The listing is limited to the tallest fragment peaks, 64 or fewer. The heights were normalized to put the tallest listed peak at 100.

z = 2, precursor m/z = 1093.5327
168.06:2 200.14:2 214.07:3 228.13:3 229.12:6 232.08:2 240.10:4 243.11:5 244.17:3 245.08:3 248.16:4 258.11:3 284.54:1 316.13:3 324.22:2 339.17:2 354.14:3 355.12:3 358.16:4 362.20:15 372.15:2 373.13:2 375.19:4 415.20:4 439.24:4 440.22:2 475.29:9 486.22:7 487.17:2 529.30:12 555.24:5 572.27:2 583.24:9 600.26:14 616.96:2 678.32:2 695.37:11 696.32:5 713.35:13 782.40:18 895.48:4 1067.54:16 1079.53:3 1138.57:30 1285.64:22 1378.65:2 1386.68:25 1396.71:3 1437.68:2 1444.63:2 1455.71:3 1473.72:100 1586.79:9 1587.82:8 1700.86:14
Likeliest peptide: LDEQNISTFAD(cam)LSGYINTK [90%]
Precursor error: -1.4 ppm; Explained intensity: 83%; Bond coverage: 15 of 18; Taxon: Flavobacterium johnsoniae; Order taken from the database: L1-D2, G14-Y15, T18-K19
What each peak is: internal NI-CO = 200.14; internal NI = 228.13; b2 = 229.12; internal EQ-H2O = 240.10; internal QN = 243.11; internal DE = 245.08; y2 = 248.16; internal EQ = 258.11; internal DEQ-H2O = 355.12; b3 = 358.16; y3 = 362.20; internal EQN = 372.15; internal DEQ = 373.13; y4 = 475.29; b4 = 486.22; internal DEQN = 487.17; a5 = 572.27; b5-NH3 = 583.24; b5 = 600.26; y6 = 695.37; b6-NH3 = 696.32; b6 = 713.35; y7 = 782.40; y8 = 895.48; y9 = 1067.54; y10 = 1138.57; y11 = 1285.64; y12 = 1386.68; y13-H2O = 1455.71; y13 = 1473.72; y14 = 1586.79; y15 = 1700.86

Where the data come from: Sample origin: Flavobacterium johnsoniae. The study asks which PorP/SprF-like shuttle proteins recognize Type B C-terminal domains (CTDs) of type IX secretion substrates in Flavobacterium johnsoniae. Strains producing sfGFP fused to various CTDs, or periplasmic sfGFP as a control, were cross-linked and anti-GFP pull-downs were analysed by label-free quantitative proteomics, with three biological replicates each injected three times. Experimental condition: strain: CJ1827 (streptomycin-resistant derivative of ATCC 17061); material: cell lysate; medium: Casitone Yeast Extract (CYE); extract: anti-GFP co-immunoprecipitation after DSSO cross-linking. Digestion: trypsin. Instrument used: Q Exactive Plus. Multiply charged fragments may be listed at their singly charged m/z, since the data were charge-deconvoluted.